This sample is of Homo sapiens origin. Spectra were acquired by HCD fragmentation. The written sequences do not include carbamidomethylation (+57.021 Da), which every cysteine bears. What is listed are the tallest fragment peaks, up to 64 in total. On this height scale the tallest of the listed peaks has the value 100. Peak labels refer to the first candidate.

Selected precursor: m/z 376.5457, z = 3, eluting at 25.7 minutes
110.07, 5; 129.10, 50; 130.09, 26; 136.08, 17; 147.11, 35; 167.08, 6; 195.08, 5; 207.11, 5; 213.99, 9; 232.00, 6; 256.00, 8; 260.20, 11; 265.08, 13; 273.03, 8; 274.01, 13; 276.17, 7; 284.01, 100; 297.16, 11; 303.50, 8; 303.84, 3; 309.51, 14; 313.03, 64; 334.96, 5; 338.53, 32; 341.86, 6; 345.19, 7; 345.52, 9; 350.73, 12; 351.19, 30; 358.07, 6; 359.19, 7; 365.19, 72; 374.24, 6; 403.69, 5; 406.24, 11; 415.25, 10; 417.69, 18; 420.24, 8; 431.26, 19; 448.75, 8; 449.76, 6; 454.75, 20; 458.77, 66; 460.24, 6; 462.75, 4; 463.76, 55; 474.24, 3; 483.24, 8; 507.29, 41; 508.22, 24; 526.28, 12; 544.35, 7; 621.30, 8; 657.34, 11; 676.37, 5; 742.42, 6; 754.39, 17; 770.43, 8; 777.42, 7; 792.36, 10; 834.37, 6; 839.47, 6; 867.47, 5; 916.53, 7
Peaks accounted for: y1-H2O (129.10), y1-NH3 (130.09), y1 (147.11), b2-NH3 (195.08), y2 (260.20), y9^3+ (338.53), y6^2+ (350.73), y3 (374.24), y7-H2O^2+ (406.24), y7^2+ (415.25), y4 (431.26), y8-H2O^2+ (449.76), y8^2+ (458.77), y9^2+ (507.29), y5 (544.35), b7 (754.39), y8 (916.53)
Peptide call: NPSERLGNLK
Estimated confidence: high, 99%
Modified residues: none; Chemical formula: C47H82N16O16; Precursor error: +5.1 ppm; Matched intensity: 35%; Backbone bonds with an ion: 9 of 9; Source protein: cGMP-dependent protein kinase 1 (PRKG1, Q13976); Residues: 598-607; Taxon: Homo sapiens